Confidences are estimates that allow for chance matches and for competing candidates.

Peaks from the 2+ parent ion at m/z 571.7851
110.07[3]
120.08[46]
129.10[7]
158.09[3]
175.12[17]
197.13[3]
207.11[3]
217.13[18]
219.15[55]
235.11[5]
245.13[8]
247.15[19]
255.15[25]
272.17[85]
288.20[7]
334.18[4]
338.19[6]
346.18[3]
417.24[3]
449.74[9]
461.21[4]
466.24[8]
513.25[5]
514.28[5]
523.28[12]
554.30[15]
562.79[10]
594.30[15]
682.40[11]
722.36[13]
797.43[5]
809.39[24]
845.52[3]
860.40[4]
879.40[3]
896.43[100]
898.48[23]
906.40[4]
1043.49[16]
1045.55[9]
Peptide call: VFSSQQQYR (prob. 99%)
Modified residues: none
Chemical formula: C50H75N15O16
Calculated mass: 1141.5516 Da
Mass error: +3.5 ppm
Fragment assignments: 175.12 y1, 338.19 y2, 466.24 y3, 594.30 y4, 722.36 y5, 809.39 y6, 896.43 y7, 1043.49 y8, 247.15 b2, 334.18 b3, 158.09 y1-NH3, 879.40 y7-NH3, 513.25 y8-H2O(2+), 219.15 a2, 207.11 internal FS-CO, 235.11 internal FS, 120.08 Imm-F

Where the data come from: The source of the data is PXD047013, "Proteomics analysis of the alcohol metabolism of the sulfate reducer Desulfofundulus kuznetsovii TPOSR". Taxon: Desulfofundulus sp. TPOSR. The sample: strain: TPOSR (DSM 110707); genome: GCF_011393055.1; material: cells; treatment: lactate (20 mM) as electron donor; time: mid-exponential phase. Peptides were produced with trypsin as the protease. Fragment spectra were generated by HCD and measured on Orbitrap Exploris 480.